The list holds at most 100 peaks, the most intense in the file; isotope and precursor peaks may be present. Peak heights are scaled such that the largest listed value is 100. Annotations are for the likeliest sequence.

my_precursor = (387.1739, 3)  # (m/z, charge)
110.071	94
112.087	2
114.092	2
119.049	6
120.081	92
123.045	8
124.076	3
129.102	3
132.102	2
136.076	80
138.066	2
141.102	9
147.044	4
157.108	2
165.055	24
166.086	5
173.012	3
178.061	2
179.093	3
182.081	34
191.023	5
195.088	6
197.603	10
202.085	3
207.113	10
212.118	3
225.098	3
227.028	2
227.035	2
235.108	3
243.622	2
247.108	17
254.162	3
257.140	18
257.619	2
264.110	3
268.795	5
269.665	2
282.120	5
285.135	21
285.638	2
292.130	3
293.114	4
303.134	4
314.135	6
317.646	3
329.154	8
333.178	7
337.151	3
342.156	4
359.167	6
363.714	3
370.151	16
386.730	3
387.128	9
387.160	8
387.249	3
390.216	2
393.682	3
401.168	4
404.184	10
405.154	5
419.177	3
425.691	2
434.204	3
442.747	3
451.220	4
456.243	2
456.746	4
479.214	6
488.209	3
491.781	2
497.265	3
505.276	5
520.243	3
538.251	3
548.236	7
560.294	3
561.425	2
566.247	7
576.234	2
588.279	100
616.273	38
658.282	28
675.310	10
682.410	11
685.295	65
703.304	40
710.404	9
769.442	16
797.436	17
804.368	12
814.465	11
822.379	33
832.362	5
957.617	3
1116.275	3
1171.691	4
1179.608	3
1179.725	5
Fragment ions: 182.081 (y1) | 285.135 (b2) | 479.214 (b4) | 616.273 (b5) | 703.304 (b6) | 425.691 (b7^2) | 292.130 (y2-H2O) | 293.114 (y2-NH3) | 404.184 (b3-H2O) | 685.295 (b6-H2O) | 832.362 (b7-H2O) | 257.140 (a2) | 451.220 (a4) | 588.279 (a5) | 675.310 (a6) | 195.088 (int. HG) | 207.113 (int. SF-CO) | 225.098 (int. HS) | 235.108 (int. SF) | 264.110 (int. GHS-H2O) | 282.120 (int. GHS) | 342.156 (int. FHG) | 419.177 (int. HGHS) | 110.071 (Imm-H) | 120.081 (Imm-F) | 136.076 (Imm-Y)
Candidates: {"HFHGHSFQY": "99%"}
Modifications: none
Formula: C55H66N16O13
Explained intensity: 60%
From protein: Ceruloplasmin (CP, P00450)
Position in protein: 997-1005
Organism: Homo sapiens
Residues whose order the peaks leave open: H1-F2, H3-G4

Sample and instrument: Species: Homo sapiens. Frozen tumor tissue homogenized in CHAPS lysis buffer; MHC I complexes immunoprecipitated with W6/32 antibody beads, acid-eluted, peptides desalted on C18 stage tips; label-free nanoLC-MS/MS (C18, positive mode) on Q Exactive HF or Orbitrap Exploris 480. The sample: material: lung tumor tissue; clinical group: non-small cell lung carcinoma; extract: MHC class I immunoprecipitation (W6/32), eluted peptides. The spectra come from peptides that were not subjected to protease digestion.